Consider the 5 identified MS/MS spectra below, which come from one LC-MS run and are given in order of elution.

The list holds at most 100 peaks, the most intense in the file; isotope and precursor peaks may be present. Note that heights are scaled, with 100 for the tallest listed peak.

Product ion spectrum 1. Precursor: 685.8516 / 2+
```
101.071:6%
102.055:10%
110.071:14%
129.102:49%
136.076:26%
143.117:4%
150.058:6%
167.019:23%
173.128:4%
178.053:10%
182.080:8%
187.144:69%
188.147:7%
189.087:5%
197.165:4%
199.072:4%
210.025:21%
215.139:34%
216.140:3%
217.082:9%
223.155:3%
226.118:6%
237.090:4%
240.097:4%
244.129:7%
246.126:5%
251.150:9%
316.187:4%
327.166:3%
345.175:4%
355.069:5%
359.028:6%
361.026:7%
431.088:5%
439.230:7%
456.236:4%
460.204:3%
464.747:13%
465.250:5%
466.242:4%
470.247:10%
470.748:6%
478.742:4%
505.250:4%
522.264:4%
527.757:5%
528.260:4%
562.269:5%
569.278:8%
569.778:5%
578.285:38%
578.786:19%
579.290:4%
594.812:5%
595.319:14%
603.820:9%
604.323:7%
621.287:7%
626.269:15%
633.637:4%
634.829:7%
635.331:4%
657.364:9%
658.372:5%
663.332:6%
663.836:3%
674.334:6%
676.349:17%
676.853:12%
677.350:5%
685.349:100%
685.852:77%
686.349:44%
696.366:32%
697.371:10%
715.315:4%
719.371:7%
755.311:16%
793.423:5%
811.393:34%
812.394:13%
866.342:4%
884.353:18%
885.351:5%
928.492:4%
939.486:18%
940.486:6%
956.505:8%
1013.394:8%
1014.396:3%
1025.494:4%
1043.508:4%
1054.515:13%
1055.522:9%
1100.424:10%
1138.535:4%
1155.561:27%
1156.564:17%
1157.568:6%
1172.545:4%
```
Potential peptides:
1. TLTDKDTGVTRY selected as M+1 0.99
Modified residues: none
Explained intensity: 65%
Backbone bonds with an ion: 9 of 11
Organism: Homo sapiens
Fragment ions:
- 136.076: imm Y
- 182.080: y1
- 187.144: a2
- 188.147: a2 isotope
- 189.087: internal-TD-CO
- 199.072: internal-TD-H2O
- 215.139: b2
- 216.140: b2 isotope
- 217.082: internal-TD
- 244.129: internal-DK
- 316.187: b3
- 327.166: internal-TDK-H2O
- 345.175: internal-TDK
- 439.230: y3
- 460.204: internal-TDKD
- 466.242: b9++
- 470.247: y8++
- 470.748: y8++ isotope
- 527.757: y9++
- 528.260: y9++ isotope
- 569.278: y10-H2O++
- 569.778: y10-H2O++ isotope
- 578.285: y10++
- 578.786: y10++ isotope
- 579.290: y10++ 2nd isotope
- 594.812: b11++
- 595.319: y5
- 634.829: y11++
- 635.331: y11++ isotope
- 674.334: b6
- 676.349: p-H2O++
- 676.853: p-H2O++ isotope
- 677.350: p-H2O++ 2nd isotope
- 685.349: p++
- 685.852: p++ isotope
- 686.349: p++ 2nd isotope
- 696.366: y6
- 697.371: y6 isotope
- 811.393: y7
- 812.394: y7 isotope
- 939.486: y8
- 940.486: y8 isotope
- 1054.515: y9
- 1055.522: y9 isotope
- 1138.535: y10-NH3
- 1155.561: y10
- 1156.564: y10 isotope
- 1157.568: y10 2nd isotope

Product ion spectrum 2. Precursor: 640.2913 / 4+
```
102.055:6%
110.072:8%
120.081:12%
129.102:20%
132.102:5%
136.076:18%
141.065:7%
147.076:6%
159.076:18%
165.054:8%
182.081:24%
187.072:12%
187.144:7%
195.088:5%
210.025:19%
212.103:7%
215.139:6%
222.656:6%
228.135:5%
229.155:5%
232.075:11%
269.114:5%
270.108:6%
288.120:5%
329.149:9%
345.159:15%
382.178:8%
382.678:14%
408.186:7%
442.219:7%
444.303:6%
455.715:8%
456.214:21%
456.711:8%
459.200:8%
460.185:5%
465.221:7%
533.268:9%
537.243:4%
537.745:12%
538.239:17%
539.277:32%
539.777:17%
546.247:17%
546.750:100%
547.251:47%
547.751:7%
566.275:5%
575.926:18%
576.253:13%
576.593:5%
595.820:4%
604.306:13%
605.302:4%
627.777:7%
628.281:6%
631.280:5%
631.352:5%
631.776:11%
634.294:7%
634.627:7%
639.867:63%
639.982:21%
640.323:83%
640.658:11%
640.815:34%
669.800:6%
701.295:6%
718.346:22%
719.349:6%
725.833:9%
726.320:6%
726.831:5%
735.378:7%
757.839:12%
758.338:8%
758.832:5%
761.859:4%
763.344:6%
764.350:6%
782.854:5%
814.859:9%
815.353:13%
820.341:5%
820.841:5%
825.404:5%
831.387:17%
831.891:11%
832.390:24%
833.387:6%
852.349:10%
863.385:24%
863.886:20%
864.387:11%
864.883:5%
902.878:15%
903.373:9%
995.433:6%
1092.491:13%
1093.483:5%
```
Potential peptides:
1. RTTSSANNPNLM[Oxidation]YQDEC[Carbamidomethyl]DRRL selected as M+1 0.99
Modified residues: oxidation on M12 and carbamidomethylation on C17
Explained intensity: 42%
Backbone bonds with an ion: 11 of 20
Organism: Homo sapiens
Fragment ions:
- 102.055: imm E
- 132.102: y1
- 136.076: imm Y
- 222.656: y3++
- 408.186: b8-NH3++
- 444.303: y3
- 456.214: b9-H2O++
- 456.711: b9-H2O++ isotope
- 465.221: b9++
- 533.268: b5
- 537.243: y8-H2O++
- 537.745: y8-H2O++ isotope
- 546.247: y8++
- 546.750: y8++ isotope
- 547.251: y8++ 2nd isotope
- 547.751: y8++ 3rd isotope
- 575.926: y13+++
- 604.306: b6
- 627.777: y9++
- 628.281: y9++ isotope
- 701.295: y10++
- 718.346: b7
- 719.349: b7 isotope
- 757.839: y11++
- 758.338: y11++ isotope
- 763.344: internal-PNLM[Oxidation]YQ
- 764.350: internal-PNLM[Oxidation]YQ isotope
- 814.859: y12++
- 815.353: b8-NH3
- 831.387: y13-CH4SO++
- 831.891: y13-CH4SO++ isotope
- 832.390: b8
- 833.387: b8 isotope
- 863.385: y13++
- 863.886: y13++ isotope
- 864.387: y13++ 2nd isotope
- 864.883: y13++ 3rd isotope

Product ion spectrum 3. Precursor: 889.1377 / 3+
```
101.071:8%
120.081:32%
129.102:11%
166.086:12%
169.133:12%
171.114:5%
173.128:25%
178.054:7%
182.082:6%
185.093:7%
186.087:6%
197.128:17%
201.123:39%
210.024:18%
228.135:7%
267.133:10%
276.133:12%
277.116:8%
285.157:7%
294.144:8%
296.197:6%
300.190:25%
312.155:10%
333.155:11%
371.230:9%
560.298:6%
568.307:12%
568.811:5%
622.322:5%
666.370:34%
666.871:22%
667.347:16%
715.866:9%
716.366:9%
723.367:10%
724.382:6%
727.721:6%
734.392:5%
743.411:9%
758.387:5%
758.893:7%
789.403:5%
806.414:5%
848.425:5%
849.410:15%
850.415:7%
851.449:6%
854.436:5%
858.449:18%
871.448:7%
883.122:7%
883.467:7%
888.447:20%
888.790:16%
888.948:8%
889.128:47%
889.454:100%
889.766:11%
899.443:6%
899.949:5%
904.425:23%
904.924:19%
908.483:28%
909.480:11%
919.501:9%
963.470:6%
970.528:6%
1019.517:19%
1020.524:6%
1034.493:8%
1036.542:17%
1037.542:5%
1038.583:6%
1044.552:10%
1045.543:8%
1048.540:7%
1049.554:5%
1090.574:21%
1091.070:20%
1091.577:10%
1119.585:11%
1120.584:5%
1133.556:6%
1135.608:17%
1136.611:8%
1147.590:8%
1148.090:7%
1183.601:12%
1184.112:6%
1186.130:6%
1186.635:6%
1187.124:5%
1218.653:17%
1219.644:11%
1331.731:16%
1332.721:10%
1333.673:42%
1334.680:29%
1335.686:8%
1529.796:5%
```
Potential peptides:
1. SLVANPSHLEAVDPVVQGKTKAEQF selected as M+1 0.99
Modified residues: none
Explained intensity: 58%
Backbone bonds with an ion: 18 of 24
Organism: Homo sapiens
Fragment ions:
- 101.071: imm Q
- 120.081: imm F
- 166.086: y1
- 169.133: internal-PV-CO
- 171.114: internal-VA
- 173.128: a2
- 185.093: internal-PS
- 186.087: internal-AN
- 197.128: internal-PV
- 201.123: b2
- 228.135: internal-VQ
- 276.133: y2-H2O
- 277.116: y2-NH3
- 285.157: internal-VAN
- 294.144: y2
- 296.197: internal-PVV
- 300.190: b3
- 312.155: internal-VDP
- 371.230: b4
- 560.298: b11++
- 568.307: y10++
- 568.811: y10++ isotope
- 622.322: y5
- 666.370: y12++
- 666.871: y12++ isotope
- 667.347: b13++
- 715.866: b14++
- 716.366: b14++ isotope
- 723.367: y6
- 806.414: b8
- 883.122: p-NH3+++
- 908.483: y8
- 909.480: y8 isotope
- 919.501: b9
- 1019.517: y9-NH3
- 1020.524: y9-NH3 isotope
- 1036.542: y9
- 1037.542: y9 isotope
- 1048.540: b10
- 1090.574: y20++
- 1091.070: y20++ isotope
- 1091.577: a11
- 1119.585: b11
- 1120.584: b11 isotope
- 1135.608: y10
- 1136.611: y10 isotope
- 1147.590: y21++
- 1148.090: y21++ isotope
- 1186.130: b23++
- 1186.635: b23++ isotope
- 1218.653: b12
- 1331.731: y12
- 1333.673: b13
- 1334.680: b13 isotope
- 1335.686: b13 2nd isotope
- 1529.796: b15

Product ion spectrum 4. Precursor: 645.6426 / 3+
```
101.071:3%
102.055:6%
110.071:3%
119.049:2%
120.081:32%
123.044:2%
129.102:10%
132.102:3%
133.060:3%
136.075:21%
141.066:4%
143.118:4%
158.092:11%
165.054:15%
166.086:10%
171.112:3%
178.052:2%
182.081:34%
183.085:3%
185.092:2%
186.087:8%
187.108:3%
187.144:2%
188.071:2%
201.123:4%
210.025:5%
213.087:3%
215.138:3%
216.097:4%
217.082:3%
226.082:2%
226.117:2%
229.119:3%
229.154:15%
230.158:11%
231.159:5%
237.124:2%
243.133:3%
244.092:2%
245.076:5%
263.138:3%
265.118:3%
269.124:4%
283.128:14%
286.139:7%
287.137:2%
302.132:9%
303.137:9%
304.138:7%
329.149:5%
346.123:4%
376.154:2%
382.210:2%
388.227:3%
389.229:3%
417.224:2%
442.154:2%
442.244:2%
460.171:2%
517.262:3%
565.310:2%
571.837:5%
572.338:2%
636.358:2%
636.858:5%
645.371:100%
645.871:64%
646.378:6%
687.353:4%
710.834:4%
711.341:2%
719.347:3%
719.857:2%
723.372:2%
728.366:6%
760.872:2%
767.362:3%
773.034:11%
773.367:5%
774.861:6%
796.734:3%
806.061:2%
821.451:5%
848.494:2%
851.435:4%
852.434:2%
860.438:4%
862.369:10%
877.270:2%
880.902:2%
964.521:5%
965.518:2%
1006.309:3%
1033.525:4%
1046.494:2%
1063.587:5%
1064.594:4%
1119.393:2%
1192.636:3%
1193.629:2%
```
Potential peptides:
1. NATLSVHQLVENTDETY selected as M+1 0.98
Modified residues: none
Explained intensity: 22%
Backbone bonds with an ion: 9 of 16
Fragment ions:
- 101.071: imm Q
- 102.055: imm E
- 110.071: imm H
- 136.075: imm Y
- 158.092: a2
- 182.081: y1
- 183.085: y1 isotope
- 186.087: b2
- 265.118: y2-H2O
- 269.124: b3-H2O
- 283.128: y2
- 287.137: b3
- 346.123: internal-TDE
- 382.210: b4-H2O
- 723.372: b7
- 851.435: b8
- 852.434: b8 isotope
- 964.521: b9
- 965.518: b9 isotope
- 1063.587: b10
- 1064.594: b10 isotope
- 1192.636: b11
- 1193.629: b11 isotope

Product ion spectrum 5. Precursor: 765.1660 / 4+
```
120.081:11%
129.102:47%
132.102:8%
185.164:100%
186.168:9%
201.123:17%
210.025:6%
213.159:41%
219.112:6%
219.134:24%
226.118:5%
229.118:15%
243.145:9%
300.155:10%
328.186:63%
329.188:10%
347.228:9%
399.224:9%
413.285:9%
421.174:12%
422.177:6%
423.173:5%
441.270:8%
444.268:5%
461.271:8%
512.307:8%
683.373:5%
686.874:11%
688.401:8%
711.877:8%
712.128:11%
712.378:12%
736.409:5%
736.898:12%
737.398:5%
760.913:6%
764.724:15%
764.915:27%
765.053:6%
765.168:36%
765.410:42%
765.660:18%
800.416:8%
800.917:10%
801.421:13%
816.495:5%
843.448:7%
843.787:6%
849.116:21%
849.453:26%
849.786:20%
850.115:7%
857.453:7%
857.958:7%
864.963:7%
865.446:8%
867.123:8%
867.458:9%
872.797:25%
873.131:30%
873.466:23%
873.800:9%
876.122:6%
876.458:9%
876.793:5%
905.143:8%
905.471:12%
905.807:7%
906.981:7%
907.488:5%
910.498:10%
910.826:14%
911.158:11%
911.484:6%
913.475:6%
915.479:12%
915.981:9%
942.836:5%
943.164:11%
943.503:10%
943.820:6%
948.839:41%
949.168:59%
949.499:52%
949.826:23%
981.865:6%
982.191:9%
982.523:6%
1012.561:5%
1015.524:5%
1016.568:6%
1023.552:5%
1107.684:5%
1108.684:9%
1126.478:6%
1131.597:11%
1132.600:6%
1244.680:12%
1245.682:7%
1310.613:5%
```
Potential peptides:
1. LVDLAGSEKVSKTGAEGAVLDEAKNINKSL selected as M+1 0.99
Modified residues: none
Explained intensity: 68%
Backbone bonds with an ion: 20 of 29
Fragment ions:
- 132.102: y1
- 185.164: a2
- 186.168: a2 isotope
- 201.123: y2-H2O
- 213.159: b2
- 219.134: y2
- 229.118: internal-DL
- 243.145: internal-KN
- 300.155: internal-DLA
- 328.186: b3
- 329.188: b3 isotope
- 347.228: y3
- 399.224: internal-VDLA
- 441.270: b4
- 444.268: y8++
- 461.271: y4
- 512.307: b5
- 688.401: y6
- 711.877: y28++++
- 712.128: y28++++ isotope
- 712.378: y28++++ 2nd isotope
- 736.409: y14++
- 764.915: p++++
- 765.168: p++++ isotope
- 816.495: y7
- 849.116: y25+++
- 849.453: y25+++ isotope
- 849.786: y25+++ 2nd isotope
- 850.115: y25+++ 3rd isotope
- 857.453: b18++
- 857.958: b18++ isotope
- 864.963: y17++
- 872.797: y26+++
- 873.131: y26+++ isotope
- 873.466: y26+++ 2nd isotope
- 873.800: y26+++ 3rd isotope
- 906.981: b19++
- 907.488: b19++ isotope
- 910.498: y27+++
- 910.826: y27+++ isotope
- 911.158: y27+++ 2nd isotope
- 915.479: y18++
- 915.981: y18++ isotope
- 948.839: y28+++
- 949.168: y28+++ isotope
- 949.499: y28+++ 2nd isotope
- 949.826: y28+++ 3rd isotope
- 981.865: y29+++
- 1012.561: b10
- 1016.568: y9
- 1131.597: y10
- 1132.600: y10 isotope
- 1244.680: y11
- 1245.682: y11 isotope

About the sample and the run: Organism: Homo sapiens. Sarkosyl-insoluble filaments were extracted from cortex of individuals with FTLD-TDP Type C and analysed by chymotryptic peptide mass spectrometry. The aim was to identify the proteins that make up the filaments, including ANXA11 together with TDP-43. Runs are STAGE-tip peptide fractions from two individuals. Experimental condition: material: prefrontal cortex, sarkosyl-insoluble filament extract; clinical group: FTLD-TDP type C; extract: sarkosyl-insoluble, chymotrypsin digest; fraction: 1. The sample was digested using chymotrypsin. The spectra come from Q Exactive Plus, and fragmentation was by HCD.